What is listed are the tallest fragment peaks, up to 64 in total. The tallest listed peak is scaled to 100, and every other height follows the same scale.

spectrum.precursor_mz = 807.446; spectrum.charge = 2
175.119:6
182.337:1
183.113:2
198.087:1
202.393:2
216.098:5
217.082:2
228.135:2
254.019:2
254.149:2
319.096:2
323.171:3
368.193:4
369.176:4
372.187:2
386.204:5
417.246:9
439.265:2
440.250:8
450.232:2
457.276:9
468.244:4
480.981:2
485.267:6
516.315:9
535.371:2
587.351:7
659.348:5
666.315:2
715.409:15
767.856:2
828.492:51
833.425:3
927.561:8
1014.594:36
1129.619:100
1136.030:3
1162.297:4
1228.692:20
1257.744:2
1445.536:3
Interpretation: LGTNVDSVLQAVIER
ID confidence: secure, 99%
Calculated mass: 1612.8784 Da
Bonds covered: 10 of 14
Source protein: Translation factor Guf1, mitochondrial (Guf1, Q8C3X4)
Protein positions: 210-224
Residues whose order the peaks leave open: L1-N4, I13-E14
Labelled peaks:
175.119:6 y1
182.337:1 ?
183.113:2 ?
198.087:1 internal-TN-18
202.393:2 ?
216.098:5 internal-TN
217.082:2 ?
228.135:2 ?
254.019:2 ?
254.149:2 b3-18
319.096:2 ?
323.171:3 ?
368.193:4 b4-18
369.176:4 b4-17
372.187:2 internal-GTNV
386.204:5 b4
417.246:9 y3
439.265:2 ?
440.250:8 ?
450.232:2 ?
457.276:9 a5
468.244:4 b5-17
480.981:2 ?
485.267:6 b5
516.315:9 y4
535.371:2 ?
587.351:7 y5
659.348:5 ?
666.315:2 ?
715.409:15 y6
767.856:2 ?
828.492:51 y7
833.425:3 ?
927.561:8 y8
1014.594:36 y9
1129.619:100 y10
1136.030:3 ?
1162.297:4 ?
1228.692:20 y11
1257.744:2 ?
1445.536:3 ?

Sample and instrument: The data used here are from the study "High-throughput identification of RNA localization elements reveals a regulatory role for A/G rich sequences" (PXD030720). Organism: Mus musculus. Experimental condition: material: RNA pull-down eluate from differentiated neuronal cell lysate; extract: desthiobiotinylated RNA affinity purification. The proteins were cleaved with trypsin. Source instrument: Q Exactive HF. Fragments with a clear isotope pattern were recalculated as singly charged ions.